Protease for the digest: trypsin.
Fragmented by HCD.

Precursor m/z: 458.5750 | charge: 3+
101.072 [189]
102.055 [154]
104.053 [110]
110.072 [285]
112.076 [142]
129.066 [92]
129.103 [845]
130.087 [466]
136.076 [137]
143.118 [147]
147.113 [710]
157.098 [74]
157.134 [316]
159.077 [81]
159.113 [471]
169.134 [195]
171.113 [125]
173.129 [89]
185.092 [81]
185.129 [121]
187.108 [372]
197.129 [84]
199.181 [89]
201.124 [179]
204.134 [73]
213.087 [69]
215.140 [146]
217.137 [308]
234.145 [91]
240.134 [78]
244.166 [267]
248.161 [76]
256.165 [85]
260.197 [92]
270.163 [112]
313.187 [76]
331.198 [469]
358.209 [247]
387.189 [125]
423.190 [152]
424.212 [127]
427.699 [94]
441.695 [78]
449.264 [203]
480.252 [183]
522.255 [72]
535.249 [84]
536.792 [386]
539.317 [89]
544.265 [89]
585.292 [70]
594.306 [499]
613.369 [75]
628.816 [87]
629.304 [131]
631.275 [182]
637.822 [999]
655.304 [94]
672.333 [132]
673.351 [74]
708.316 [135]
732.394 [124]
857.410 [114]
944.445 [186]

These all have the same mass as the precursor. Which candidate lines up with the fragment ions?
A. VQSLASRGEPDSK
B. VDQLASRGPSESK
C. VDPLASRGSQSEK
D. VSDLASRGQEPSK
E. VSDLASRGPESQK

Answer: D

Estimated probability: 99%
Fragment assignments: 637.82 = y12++ | 129.10 = y1-H2O | 147.11 = y1 | 594.31 = y11++ | 159.11 = a2 | 331.20 = y3 | 130.09 = y1-NH3 | 536.79 = y10++ | 187.11 = b2 | 157.13 = int. LA-CO | 101.07 = immonium Q | 480.25 = y9++ | 102.06 = immonium E | 629.30 = y12-NH3++ | 387.19 = int. SDLA | 185.13 = int. LA | 234.15 = y2 | 628.82 = y12-H2O++ | 185.09 = int. PS | 159.08 = int. AS | 313.19 = y3-H2O | 157.10 = y3-H2O++ | 522.26 = b10++